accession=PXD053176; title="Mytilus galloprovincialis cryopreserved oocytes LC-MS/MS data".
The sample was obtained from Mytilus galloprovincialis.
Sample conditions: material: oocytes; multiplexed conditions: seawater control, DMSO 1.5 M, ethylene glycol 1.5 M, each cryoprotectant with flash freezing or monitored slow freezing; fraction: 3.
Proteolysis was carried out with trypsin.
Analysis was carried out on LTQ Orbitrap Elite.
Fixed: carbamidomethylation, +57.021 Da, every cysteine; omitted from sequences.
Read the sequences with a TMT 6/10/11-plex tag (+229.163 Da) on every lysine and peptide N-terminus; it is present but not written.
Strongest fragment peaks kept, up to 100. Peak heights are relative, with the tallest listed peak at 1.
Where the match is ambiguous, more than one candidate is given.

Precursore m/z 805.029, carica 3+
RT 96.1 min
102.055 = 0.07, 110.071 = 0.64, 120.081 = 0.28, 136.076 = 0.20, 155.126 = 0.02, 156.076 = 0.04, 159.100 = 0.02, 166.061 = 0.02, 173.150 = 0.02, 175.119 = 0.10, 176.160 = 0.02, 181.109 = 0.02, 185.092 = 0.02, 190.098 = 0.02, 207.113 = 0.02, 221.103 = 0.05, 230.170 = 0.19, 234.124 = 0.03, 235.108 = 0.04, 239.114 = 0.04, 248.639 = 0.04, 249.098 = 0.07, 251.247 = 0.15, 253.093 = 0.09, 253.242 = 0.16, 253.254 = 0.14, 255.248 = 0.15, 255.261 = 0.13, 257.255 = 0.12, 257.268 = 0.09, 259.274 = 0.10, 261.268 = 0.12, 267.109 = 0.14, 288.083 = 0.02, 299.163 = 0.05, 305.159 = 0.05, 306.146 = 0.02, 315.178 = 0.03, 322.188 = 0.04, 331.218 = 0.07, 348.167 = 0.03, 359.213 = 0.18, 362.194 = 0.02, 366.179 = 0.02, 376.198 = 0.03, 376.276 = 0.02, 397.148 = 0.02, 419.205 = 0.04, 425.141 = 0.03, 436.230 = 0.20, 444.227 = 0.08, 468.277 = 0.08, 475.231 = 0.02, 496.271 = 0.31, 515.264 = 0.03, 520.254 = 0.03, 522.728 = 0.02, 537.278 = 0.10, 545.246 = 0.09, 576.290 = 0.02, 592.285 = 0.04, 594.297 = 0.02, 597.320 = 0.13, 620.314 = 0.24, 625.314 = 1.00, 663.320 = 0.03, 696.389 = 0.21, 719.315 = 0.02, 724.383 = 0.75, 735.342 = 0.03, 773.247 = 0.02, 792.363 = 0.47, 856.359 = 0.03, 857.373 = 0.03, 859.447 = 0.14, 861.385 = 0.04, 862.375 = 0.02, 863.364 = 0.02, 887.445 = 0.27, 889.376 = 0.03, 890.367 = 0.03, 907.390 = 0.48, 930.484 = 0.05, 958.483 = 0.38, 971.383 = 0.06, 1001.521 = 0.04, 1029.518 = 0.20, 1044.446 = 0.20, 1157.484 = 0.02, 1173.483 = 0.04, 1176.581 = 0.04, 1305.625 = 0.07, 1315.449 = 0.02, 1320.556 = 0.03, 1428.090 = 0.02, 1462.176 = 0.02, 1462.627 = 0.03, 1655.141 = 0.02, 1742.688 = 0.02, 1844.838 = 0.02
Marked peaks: y1 +R (175.119), y2 +F (322.188), y3 +N (436.230), y4 +T (537.278), y7 +GDM[+15.9949] (856.359), y8 +N[+0.9840] (971.383), b1 +Q[+0.9840] (359.213), b2 +H (496.271), b2++ (248.639), b3 +E (625.314), b4 +V (724.383), b5 +Y (887.445), b5++ (444.227), b6 +A (958.483), b7 +A (1029.518), b7++ (515.264), b8 +F (1176.581), b9 +E (1305.625), y2-NH3 (305.159), y3-NH3 (419.205), y4-NH3 (520.254), y5-CH4SO (620.314), y6-CH4SO (735.342), y7-CH4SO (792.363), y8-CH4SO (907.390), y9-CH4SO (1044.446), y10-CH4SO (1173.483), y11-CH4SO (1320.556), y13-CH4SO (1462.627), a1 (331.218), a2 (468.277), a3 (597.320), a4 (696.389), a5 (859.447), a6 (930.484), a7 (1001.521), int. YA-CO (207.113), int. YA (235.108), int. HE-CO (239.114), int. HE-H2O (249.098), int. HN[+0.9840] (253.093), int. HE (267.109), int. N[+0.9840]GD (288.083), int. YAA (306.146), int. HEV-H2O (348.167), int. HEV (366.179), int. HN[+0.9840]GD (425.141), imm E (102.055), imm H (110.071), imm F (120.081), imm Y (136.076), tag ion (230.170)
Matches:
  Q[+0.9840]HEVYAAFEHN[+0.9840]GDM[+15.9949]TNFR | confident, 99%
Modified residues: deamidation on Q1, deamidation on N11 and oxidation on M14 | Monoisotopic mass: 2412.0644 Da | Bond coverage: 15 of 17 | Source protein: Vitellinogen open beta-sheet domain-containing protein (MGAL_10B011716, A0A8B6HL13) | Residues: 2546-2563 | Protein's organism: Mytilus galloprovincialis | Precursor neutral mass: 2412.065 Da | Order not fixed by the main ion series: G12-M14